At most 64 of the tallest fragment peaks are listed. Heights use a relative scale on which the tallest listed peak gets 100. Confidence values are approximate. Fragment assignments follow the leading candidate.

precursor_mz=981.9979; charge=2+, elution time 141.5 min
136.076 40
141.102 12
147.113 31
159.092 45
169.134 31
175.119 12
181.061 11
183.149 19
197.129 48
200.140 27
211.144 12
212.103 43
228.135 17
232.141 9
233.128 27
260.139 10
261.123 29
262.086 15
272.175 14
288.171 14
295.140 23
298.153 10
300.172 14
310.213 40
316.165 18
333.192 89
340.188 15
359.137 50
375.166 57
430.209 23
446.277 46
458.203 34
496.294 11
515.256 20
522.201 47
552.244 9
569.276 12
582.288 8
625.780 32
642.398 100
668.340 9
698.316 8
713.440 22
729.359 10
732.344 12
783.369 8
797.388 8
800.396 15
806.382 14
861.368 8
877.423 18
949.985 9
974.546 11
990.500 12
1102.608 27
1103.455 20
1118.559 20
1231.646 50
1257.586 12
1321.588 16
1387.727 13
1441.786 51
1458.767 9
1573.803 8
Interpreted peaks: 147.11 y1, 333.19 y2, 446.28 y3, 642.40 y5, 713.44 y6, 974.55 y8, 1102.61 y10, 1231.65 y11, 1441.79 y13, 261.12 b2, 375.17 b3, 522.20 b4, 732.34 b6, 1321.59 b12, 316.17 y2-NH3, 458.20 b4-CH4SO, 668.34 b6-CH4SO, 797.39 b7-CH4SO, 1257.59 b12-CH4SO, 233.13 a2, 169.13 int PV-CO, 183.15 int PI-CO, 197.13 int PV, 211.14 int PI, 212.10 int PN, 262.09 int NM[+15.9949], 272.18 int LW-CO, 300.17 int LW, 310.21 int PVL, 340.19 int PIE, 359.14 int PNM[+15.9949], 430.21 int NFAP, 496.29 int PVLW, 569.28 int PNM[+15.9949]PI, 582.29 int PIEGAN, 698.32 int PNM[+15.9949]PIE, 136.08 imm(Y), 159.09 imm(W)
Possible identities:
1. YPNM[+15.9949]PIEGANFAPVLWK - 98%
Calculated mass: 1961.9710 Da
Mass error: +5.2 ppm
Intensity explained: 76%
Bonds covered: 11 of 16
Organism: Caenorhabditis elegans
Precursor neutral mass: 1961.981 Da
Residues the ladder does not order: Y1-P2, P5-I6, G8-A9, N10-F11, P13-V14

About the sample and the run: Species listed for the study: Caenorhabditis elegans and Homo sapiens. Enzymatic digestion was performed using trypsin. Precursors were fragmented using HCD; instrument: Q Exactive HF.